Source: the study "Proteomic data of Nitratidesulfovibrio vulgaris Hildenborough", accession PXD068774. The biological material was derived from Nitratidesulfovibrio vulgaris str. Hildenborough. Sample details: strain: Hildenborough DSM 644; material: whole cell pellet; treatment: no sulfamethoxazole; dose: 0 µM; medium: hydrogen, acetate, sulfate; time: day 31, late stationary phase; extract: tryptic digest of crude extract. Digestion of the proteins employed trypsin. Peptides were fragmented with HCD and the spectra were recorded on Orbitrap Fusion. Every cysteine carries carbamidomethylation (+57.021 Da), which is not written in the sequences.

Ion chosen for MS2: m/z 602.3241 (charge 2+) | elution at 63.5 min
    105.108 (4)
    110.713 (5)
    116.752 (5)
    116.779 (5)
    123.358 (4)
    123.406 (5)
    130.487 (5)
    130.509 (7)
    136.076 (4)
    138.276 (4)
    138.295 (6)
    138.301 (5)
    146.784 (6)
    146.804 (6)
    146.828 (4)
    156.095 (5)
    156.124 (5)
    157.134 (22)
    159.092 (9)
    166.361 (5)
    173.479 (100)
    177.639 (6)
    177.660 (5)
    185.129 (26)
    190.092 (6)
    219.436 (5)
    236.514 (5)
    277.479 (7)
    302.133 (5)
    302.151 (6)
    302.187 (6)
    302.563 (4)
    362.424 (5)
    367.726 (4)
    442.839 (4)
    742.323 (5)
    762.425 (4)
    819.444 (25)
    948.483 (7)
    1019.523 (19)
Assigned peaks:
  762.425 y7
  819.444 y8
  948.483 y9
  1019.523 y10
  185.129 b2
  157.134 a2
Match: ALAEGTACGLLK
Certainty: probable, 90%
Close rivals: none in contention
Elemental formula: C51H90N14O17S
Bond coverage: 4 of 11
Neutral mass: 1202.634 Da
Order not shown by the fragments: A1-L2, T6-K12